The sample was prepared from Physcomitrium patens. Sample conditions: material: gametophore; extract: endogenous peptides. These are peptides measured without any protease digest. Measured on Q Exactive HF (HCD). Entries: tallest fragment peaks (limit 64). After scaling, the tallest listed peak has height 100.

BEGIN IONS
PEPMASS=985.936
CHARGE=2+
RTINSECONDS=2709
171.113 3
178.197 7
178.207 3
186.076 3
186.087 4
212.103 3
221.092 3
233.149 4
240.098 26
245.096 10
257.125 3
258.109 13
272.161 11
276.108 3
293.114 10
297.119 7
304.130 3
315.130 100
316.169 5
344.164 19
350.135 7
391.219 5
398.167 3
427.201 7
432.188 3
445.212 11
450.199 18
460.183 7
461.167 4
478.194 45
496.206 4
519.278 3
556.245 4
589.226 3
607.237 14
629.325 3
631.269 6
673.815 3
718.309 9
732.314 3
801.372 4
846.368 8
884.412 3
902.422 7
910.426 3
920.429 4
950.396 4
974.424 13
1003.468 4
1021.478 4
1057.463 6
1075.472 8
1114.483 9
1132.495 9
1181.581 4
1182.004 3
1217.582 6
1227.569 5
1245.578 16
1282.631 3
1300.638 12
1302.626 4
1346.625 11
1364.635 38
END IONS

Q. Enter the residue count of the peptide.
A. The peptide has 18 residues.

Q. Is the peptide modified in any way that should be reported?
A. Yes: acetylation on the N-terminus and oxidation on M7.

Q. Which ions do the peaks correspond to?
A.
mz,ion
233.15,y2
391.22,y4
519.28,y5
920.43,y9
1021.48,y10
1364.64,y13
258.11,b2
315.13,b3
478.19,b4
607.24,b5
950.40,b8
272.16,y3-H2O
629.33,y6-H2O
902.42,y9-H2O
1003.47,y10-H2O
1300.64,y13-CH4SO
1346.63,y13-H2O
240.10,b2-H2O
297.12,b3-H2O
460.18,b4-H2O
461.17,b4-NH3
589.23,b5-H2O
450.20,a4
171.11,internal-GL
186.09,internal-QG
221.09,internal-GY
245.10,internal-PM(ox)
257.13,internal-QQ
293.11,internal-YE
344.16,internal-PM(ox)V
350.14,internal-GYE
445.21,internal-PM(ox)VT

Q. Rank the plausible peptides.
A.
- (ac)-SQGYEPM(ox)VTSGEQQTGLT: 99%

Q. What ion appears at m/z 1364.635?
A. For m/z 1364.635, the assignment is y13: the last 13 residues (PMVTSGEQQTGLT), charge 1+.

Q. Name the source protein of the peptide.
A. Uncharacterized protein (LOC112275912, A0A2K1IJ93), residues 2 to 19.